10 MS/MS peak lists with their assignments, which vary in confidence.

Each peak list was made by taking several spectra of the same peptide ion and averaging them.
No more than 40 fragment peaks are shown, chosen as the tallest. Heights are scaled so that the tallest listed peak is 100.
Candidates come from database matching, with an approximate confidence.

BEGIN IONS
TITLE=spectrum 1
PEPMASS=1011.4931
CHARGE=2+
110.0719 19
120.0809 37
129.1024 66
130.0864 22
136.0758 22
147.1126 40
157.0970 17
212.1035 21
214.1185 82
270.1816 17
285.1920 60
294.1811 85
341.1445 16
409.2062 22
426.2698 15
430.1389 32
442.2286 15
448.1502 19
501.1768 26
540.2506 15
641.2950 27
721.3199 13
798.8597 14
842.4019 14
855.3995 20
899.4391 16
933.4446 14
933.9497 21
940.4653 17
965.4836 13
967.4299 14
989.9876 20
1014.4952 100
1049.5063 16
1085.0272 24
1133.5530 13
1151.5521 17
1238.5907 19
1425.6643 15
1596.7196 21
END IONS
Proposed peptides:
  [Carbamyl]-LGVLGDWSHPYLTMDFK: 99%
Formula: C94H136N22O26S; Monoisotopic mass: 2020.9717 Da; From protein: Isoleucine--tRNA ligase (ileS, P00956); Protein positions: 144-160
Fragment annotation: 1014.4952 is y8+ | 294.1811 is y2+ | 214.1185 is b2+ | 129.1024 is a1+ | 285.1920 is a3+ | 147.1126 is y1+ | 120.0809 is F immonium | 641.2950 is y5+ | 409.2062 is y3+ | 136.0758 is Y immonium | 130.0864 is y1-NH3+ | 1596.7196 is y13+ | 933.9497 is y16++ 13C | 855.3995 is y14++ | 110.0719 is H immonium | 1238.5907 is y10+ | 1151.5521 is y9+ | 270.1816 is int(GVL) | 157.0970 is b1+ | 899.4391 is y7-H2O+ | 540.2506 is y4+ | 426.2698 is b4+ | 933.4446 is y16++ | 798.8597 is y13++ | 721.3199 is int(PYLTMD) | 1133.5530 is y9-H2O+

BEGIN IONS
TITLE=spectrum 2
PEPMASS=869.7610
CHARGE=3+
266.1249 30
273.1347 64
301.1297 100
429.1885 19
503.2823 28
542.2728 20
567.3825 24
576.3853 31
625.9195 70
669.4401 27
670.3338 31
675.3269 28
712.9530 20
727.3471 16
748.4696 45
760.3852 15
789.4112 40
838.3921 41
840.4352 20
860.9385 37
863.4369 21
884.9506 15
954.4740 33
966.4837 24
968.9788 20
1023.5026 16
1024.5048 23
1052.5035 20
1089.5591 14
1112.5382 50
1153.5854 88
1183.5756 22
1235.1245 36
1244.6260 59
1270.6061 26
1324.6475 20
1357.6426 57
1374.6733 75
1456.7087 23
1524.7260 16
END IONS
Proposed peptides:
  HYGALQGLNKAETAEK[Carboxymethyl]YGDEQVK: 99%
Formula: C113H175N31O40; Monoisotopic mass: 2606.2613 Da; From protein: 2,3-bisphosphoglycerate-dependent phosphoglycerate mutase (gpmA, P62707); Protein positions: 91-113
Fragment annotation: 301.1297 is b2+ | 273.1347 is a2+ | 838.3921 is y7+ | 954.4740 is b9+ | 670.3338 is b6+ | 503.2823 is y4+ | 675.3269 is y6+ | 1024.5048 is y8+ | 542.2728 is b5+ | 840.4352 is b8+ | 429.1885 is b4+ | 727.3471 is b7+

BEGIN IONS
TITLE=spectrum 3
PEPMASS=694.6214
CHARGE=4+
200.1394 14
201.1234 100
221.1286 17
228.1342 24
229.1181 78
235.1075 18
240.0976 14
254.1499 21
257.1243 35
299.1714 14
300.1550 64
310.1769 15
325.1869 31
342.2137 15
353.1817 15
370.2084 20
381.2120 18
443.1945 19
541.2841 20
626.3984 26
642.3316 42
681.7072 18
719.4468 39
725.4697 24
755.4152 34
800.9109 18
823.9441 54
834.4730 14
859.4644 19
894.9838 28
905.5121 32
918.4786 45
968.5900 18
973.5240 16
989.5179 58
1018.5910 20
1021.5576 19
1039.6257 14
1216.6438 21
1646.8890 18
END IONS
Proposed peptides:
  DLALAYSPGVAAPCLEIEKDPLKAYK: 90%
Formula: C127H203N29O38S; Monoisotopic mass: 2774.4565 Da; From protein: NADP-dependent malic enzyme (maeB, P76558); Protein positions: 34-59
Fragment annotation: 201.1234 is a2+ | 229.1181 is b2+ | 300.1550 is b3+ | 823.9441 is y14++ | 719.4468 is y6+ | 325.1869 is int(PGVA) | 894.9838 is y16++ | 228.1342 is int(GVA) | 254.1499 is int(PGV) | 859.4644 is y15++ | 1021.5576 is y19++ | 443.1945 is int(PCLE) | 381.2120 is y3+ | 1646.8890 is y14+ | 235.1075 is int(AY) | 310.1769 is y2+ | 299.1714 is int(GVAA) | 200.1394 is int(KA) | 834.4730 is y7+

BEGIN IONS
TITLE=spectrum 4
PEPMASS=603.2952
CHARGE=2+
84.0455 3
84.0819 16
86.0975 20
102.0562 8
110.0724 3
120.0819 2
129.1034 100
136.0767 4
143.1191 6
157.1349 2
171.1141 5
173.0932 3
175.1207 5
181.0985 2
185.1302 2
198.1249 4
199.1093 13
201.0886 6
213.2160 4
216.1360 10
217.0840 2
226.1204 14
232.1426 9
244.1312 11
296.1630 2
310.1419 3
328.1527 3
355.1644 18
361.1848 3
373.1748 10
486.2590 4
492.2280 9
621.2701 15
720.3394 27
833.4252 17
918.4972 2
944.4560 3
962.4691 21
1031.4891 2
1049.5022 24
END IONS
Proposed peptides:
  [Carbamidomethyl]-VSEIVEMEGR: 99%
Formula: C49H84N14O19S; Monoisotopic mass: 1204.5758 Da; From protein: L-threonine dehydratase catabolic TdcB (tdcB, P0AGF6); Protein positions: 138-147
Fragment annotation: 129.1034 is a1+ | 720.3394 is y6+ | 1049.5022 is y9+ | 962.4691 is y8+ | 86.0975 is L/I immonium | 355.1644 is b3-H2O+ | 833.4252 is y7+ | 621.2701 is y5+ | 226.1204 is b2-H2O+ | 244.1312 is b2+ | 216.1360 is a2+ | 373.1748 is b3+ | 492.2280 is y4+ | 232.1426 is y2+ | 102.0562 is E immonium | 175.1207 is y1+ | 486.2590 is b4+ | 84.0455 is E-H2O immonium | 361.1848 is y3+ | 944.4560 is y8-H2O+ | 1031.4891 is b9+ | 217.0840 is int(SE)

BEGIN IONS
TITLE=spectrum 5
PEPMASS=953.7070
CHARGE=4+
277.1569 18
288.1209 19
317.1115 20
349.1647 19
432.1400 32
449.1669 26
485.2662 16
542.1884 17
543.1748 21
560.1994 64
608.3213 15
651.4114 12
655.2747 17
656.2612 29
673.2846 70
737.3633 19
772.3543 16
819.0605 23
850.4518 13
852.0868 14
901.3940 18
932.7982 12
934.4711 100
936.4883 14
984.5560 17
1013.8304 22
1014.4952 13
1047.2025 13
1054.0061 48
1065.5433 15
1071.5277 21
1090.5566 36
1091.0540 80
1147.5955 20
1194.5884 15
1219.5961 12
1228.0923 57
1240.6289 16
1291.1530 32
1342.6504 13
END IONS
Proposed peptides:
  DDQLVEIIEVPN[HexNAc]HPWFVAC[Carbamidomethyl]QFHPEFTSTPR: 60%
Fragment annotation: 934.4711 is y8+ | 1054.0061 is y17++ | 1071.5277 is y9+ | 1194.5884 is y28+++

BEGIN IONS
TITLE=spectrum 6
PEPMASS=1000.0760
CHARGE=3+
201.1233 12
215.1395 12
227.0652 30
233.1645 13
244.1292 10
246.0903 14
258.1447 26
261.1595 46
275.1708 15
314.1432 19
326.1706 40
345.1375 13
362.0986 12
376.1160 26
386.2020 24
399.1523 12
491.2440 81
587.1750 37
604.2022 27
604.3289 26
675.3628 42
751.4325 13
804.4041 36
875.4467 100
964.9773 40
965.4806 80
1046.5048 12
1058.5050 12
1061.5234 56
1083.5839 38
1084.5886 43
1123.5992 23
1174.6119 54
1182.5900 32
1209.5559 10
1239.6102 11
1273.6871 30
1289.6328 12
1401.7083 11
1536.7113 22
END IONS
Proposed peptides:
  MSDMNNPADDNNGAM[Oxidation]DDLWAEALSEQK: 35%
  MSDM[Oxidation]NNPADDNNGAMDDLWAEALSEQK: 35%
  M[Oxidation]SDMNNPADDNNGAMDDLWAEALSEQK: 15%
Localization is not certain.
From protein: Flagellar motor switch protein FliN (fliN, P15070); Protein positions: 1-27
Fragment annotation, assuming the first: 875.4467 is y8+ | 491.2440 is y4+ | 1061.5234 is y9+ | 1174.6119 is y10+ | 675.3628 is y6+ | 804.4041 is y7+ | 604.3289 is y5+ | 258.1447 is y2-NH3+ | 386.2020 is y3-H2O+ | 275.1708 is y2+ | 246.0903 is int(MN) | 345.1375 is int(SEQ) | 201.1233 is int(LS) | 1289.6328 is y11+ | 399.1523 is int(PADD)

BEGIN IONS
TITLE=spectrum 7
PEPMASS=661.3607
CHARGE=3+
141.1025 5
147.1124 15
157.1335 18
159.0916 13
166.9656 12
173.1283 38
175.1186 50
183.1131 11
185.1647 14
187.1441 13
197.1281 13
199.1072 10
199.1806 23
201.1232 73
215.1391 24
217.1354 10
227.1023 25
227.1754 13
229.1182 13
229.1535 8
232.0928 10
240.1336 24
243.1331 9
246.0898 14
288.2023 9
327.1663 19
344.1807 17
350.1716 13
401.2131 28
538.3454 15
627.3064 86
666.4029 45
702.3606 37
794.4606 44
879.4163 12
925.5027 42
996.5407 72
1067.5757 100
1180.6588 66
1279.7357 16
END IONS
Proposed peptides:
  LSGSLACAVIAAMQGAHIIR: 99%
Formula: C85H148N26O24S2; Monoisotopic mass: 1981.0601 Da; From protein: Dihydropteroate synthase (folP, P0AC13); Protein positions: 236-255
Fragment annotation: 1067.5757 is y10+ | 201.1232 is b2+ | 996.5407 is y9+ | 1180.6588 is y11+ | 175.1186 is y1+ | 666.4029 is y6+ | 794.4606 is y7+ | 925.5027 is y8+ | 173.1283 is a2+ | 240.1336 is b3-H2O+ | 199.1806 is int(II-CO) | 327.1663 is b4-H2O+ | 1279.7357 is y12+ | 538.3454 is y4+ | 246.0898 is int(ACA) | 227.1754 is int(II) | 183.1131 is b2-H2O+ | 232.0928 is int(SGS) | 288.2023 is y2+

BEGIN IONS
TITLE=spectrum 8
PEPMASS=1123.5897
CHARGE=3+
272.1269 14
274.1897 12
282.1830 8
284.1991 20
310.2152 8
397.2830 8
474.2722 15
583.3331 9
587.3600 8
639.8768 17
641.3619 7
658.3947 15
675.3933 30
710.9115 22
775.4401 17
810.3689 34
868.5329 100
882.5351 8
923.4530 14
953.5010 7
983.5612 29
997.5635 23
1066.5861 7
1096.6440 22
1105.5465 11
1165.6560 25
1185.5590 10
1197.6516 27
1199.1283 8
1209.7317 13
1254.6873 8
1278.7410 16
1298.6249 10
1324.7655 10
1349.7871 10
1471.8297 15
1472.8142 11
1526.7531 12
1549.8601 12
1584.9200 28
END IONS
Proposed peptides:
  LAAEILTLPS[Malonyl]VNEM[Oxidation]AELFDIIDPIAIAEVR: 90%
Formula: C151H246N34O50S; Monoisotopic mass: 3367.7473 Da; From protein: Aminopeptidase N (pepN, P04825); Protein positions: 612-641
Fragment annotation: 868.5329 is y8+ | 983.5612 is y9+ | 1584.9200 is y14+ | 1096.6440 is y10+ | 474.2722 is y4+ | 1471.8297 is y13+ | 658.3947 is y6+ | 272.1269 is int(AAE) | 1209.7317 is y11+ | 274.1897 is y2+ | 1472.8142 is y13+ 13C | 1324.7655 is y12+ | 282.1830 is int(PIA) | 587.3600 is y5+ | 641.3619 is y6-NH3+

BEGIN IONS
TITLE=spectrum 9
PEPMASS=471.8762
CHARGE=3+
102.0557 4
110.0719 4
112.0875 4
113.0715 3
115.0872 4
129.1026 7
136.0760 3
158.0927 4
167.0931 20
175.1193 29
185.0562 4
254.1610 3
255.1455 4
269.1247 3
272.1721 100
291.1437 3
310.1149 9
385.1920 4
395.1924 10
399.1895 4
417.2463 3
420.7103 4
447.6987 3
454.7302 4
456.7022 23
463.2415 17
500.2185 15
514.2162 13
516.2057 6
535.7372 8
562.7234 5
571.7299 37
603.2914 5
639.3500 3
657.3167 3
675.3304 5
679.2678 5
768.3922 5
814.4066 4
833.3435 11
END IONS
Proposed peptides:
  DDERYPGH[Carbamidomethyl]DPR: 95%
Formula: C58H84N20O22; Monoisotopic mass: 1412.6069 Da; From protein: 2,3-bisphosphoglycerate-dependent phosphoglycerate mutase (gpmA, P62707); Protein positions: 129-139
Fragment annotation: 272.1721 is y2+ | 571.7299 is b9++ | 175.1193 is y1+ | 514.2162 is b8++ | 833.3435 is b7+ | 395.1924 is y9+++ | 310.1149 is int(H[Carbamidomethyl]D) | 516.2057 is b4+ | 679.2678 is b5+ | 562.7234 is b9-H2O++ | 112.0875 is R-NH3 immonium | 255.1455 is y2-NH3+ | 158.0927 is y1-NH3+ | 110.0719 is H immonium | 102.0557 is E immonium | 136.0760 is Y immonium | 291.1437 is y4++ | 254.1610 is y2-H2O+

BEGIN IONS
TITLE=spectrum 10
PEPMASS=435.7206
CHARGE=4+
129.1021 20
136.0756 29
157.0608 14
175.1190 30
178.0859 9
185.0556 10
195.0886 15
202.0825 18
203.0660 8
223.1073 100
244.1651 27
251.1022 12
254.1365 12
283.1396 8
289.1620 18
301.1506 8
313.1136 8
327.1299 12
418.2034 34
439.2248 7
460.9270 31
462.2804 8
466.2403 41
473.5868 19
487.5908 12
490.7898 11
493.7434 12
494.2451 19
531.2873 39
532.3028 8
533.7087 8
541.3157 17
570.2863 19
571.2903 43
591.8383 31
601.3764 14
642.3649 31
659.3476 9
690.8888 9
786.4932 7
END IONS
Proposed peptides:
  IGGRHGLGMSDQIENR: 90%
Formula: C70H118N26O24S; Monoisotopic mass: 1738.8533 Da; From protein: Argininosuccinate synthase (argG, P0A6E4); Protein positions: 267-282
Fragment annotation: 531.2873 is y4+ | 418.2034 is y3+ | 175.1190 is y1+ | 289.1620 is y2+ | 659.3476 is y5+

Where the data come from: Derived from Escherichia coli. The experiment used HCD for fragmentation.